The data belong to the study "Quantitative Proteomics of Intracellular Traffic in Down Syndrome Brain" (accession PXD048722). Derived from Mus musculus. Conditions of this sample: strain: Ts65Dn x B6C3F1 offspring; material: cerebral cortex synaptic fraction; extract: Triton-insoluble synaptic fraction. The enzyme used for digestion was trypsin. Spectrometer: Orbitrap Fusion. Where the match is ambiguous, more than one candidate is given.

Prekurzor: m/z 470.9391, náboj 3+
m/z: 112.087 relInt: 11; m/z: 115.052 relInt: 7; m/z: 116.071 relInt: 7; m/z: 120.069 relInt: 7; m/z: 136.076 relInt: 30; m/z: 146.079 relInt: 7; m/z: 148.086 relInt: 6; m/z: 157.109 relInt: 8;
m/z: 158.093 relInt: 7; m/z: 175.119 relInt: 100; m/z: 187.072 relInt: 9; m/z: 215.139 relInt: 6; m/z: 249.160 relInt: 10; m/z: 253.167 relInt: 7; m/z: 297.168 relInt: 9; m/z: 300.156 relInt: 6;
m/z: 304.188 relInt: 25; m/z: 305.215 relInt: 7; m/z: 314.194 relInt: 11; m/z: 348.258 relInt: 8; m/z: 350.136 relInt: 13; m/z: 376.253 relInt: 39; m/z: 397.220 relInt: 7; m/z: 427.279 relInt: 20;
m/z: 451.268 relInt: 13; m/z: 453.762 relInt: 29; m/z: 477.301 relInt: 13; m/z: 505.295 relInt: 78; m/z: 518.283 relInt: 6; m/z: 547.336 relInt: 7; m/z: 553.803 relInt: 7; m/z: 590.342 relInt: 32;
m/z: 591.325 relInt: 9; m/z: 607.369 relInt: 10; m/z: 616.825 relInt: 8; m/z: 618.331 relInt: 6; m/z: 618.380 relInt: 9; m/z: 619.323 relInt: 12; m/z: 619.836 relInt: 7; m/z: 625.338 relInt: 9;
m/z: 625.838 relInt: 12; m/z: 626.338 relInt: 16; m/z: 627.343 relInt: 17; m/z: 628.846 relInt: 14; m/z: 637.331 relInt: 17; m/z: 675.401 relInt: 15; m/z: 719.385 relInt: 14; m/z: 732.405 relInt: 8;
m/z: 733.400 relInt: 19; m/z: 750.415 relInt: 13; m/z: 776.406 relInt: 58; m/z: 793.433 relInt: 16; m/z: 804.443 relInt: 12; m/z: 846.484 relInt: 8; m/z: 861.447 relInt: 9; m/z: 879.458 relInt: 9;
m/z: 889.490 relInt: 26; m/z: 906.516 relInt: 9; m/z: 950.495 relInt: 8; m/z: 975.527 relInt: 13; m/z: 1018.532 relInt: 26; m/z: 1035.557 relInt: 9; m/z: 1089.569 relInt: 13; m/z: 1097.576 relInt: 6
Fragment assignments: 175.119 y1+ +R; 607.369 y4+ +YIR; 304.188 y4++; 793.433 y6+ +GE; 397.220 y6++; 906.516 y7+ +L; 453.762 y7++; 1035.557 y8+ +E; 518.283 y8++; 376.253 b1+ +(tmtpro)-A; 505.295 b2+ +E; 618.380 b3+ +L; 675.401 b4+ +G; 804.443 b5+ +E; 157.109 y1-H2O+; 158.093 y1-NH3+; 314.194 y2-NH3+; 427.279 y3-NH3+; 590.342 y4-NH3+; 719.385 y5-NH3+; 776.406 y6-NH3+; 889.490 y7-NH3+; 1018.532 y8-NH3+; 348.258 a1+; 477.301 a2+; 187.072 int(GE); 300.156 int(ELG); 350.136 int(GEY); 112.087 imm. R-NH3; 136.076 imm. Y; 305.215 whole tag
Rank 1: (tmtpro)-AELGEYIRR
Assignment confidence: 99%
Also possible: none close
PTMs: a TMTpro tag on the N-terminus
Calculated mass: 1409.7952 Da
Error: +0.2 ppm
Cleavages seen: 6 of 8
Source protein: Cytoplasmic dynein 1 heavy chain 1 (Dync1h1, Q9JHU4)
Residues: 2510-2518
Precursor neutral mass: 1409.795 Da
Order not shown by the fragments: Y6-R8